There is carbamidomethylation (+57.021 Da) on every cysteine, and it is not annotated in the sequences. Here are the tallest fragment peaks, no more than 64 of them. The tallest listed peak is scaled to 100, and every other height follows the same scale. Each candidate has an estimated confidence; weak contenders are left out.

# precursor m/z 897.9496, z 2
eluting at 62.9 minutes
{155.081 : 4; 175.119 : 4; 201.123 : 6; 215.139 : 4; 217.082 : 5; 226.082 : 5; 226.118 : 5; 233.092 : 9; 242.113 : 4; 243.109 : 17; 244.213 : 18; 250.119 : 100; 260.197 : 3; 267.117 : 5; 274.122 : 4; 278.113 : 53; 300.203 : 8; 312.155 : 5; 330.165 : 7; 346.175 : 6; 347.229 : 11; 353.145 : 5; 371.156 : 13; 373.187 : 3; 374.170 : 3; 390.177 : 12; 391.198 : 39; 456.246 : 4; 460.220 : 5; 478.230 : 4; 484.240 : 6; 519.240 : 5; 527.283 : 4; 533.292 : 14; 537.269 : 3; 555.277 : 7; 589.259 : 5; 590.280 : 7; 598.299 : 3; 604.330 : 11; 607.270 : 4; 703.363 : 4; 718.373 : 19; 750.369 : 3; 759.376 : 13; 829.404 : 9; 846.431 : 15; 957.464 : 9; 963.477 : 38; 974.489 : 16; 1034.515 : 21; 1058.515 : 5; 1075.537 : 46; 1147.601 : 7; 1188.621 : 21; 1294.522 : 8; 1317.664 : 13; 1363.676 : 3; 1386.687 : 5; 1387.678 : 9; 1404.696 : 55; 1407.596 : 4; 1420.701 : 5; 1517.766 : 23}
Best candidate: NYISELTQQNAGESLK - secure, 99%
Chemical formula: C76H123N21O29
Matched intensity: 66%
Bond coverage: 12 of 15
Source protein: Coronin (EHI_082080, C4M5U0)
Species: Entamoeba histolytica
Neutral mass: 1793.885 Da
Stretches of unproven order: N1-Y2, G12-E13, L15-K16
Assignments: {"201.12": "internal IS", "215.14": "internal LT", "217.08": "internal SE", "243.11": "internal QN", "250.12": "a2", "260.20": "y2", "278.11": "b2", "312.16": "internal ISE-H2O", "330.17": "internal ISE", "347.23": "y3", "373.19": "b3-H2O", "374.17": "b3-NH3", "391.20": "b3", "460.22": "b4-H2O", "478.23": "b4", "533.29": "y5", "589.26": "b5-H2O", "604.33": "y6", "607.27": "b5", "718.37": "y7", "829.40": "y8-NH3", "846.43": "y8", "957.46": "y9-NH3", "974.49": "y9", "1058.52": "y10-NH3", "1075.54": "y10", "1188.62": "y11", "1317.66": "y12", "1386.69": "y13-H2O", "1387.68": "y13-NH3", "1404.70": "y13"}
Likely interfering peptide: NYPGSEIAPYIAGGEEK (2+), giving y5 519.24, y6 590.28, y7 703.36, y9 963.48, y10 1034.52, y11 1147.60, y13 1363.68, y14 1420.70

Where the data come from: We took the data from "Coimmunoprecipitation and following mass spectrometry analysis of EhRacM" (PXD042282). The sample originates from Entamoeba histolytica HM-1:IMSS. Recorded for this sample: strain: HM-1:IMSS; material: trophozoites; genotype: empty vector (pEhEx-HA mock); treatment: DSP crosslinking; medium: BIS medium; extract: anti-HA co-immunoprecipitation eluate. The digestion used trypsin. Measured on Orbitrap Fusion Lumos.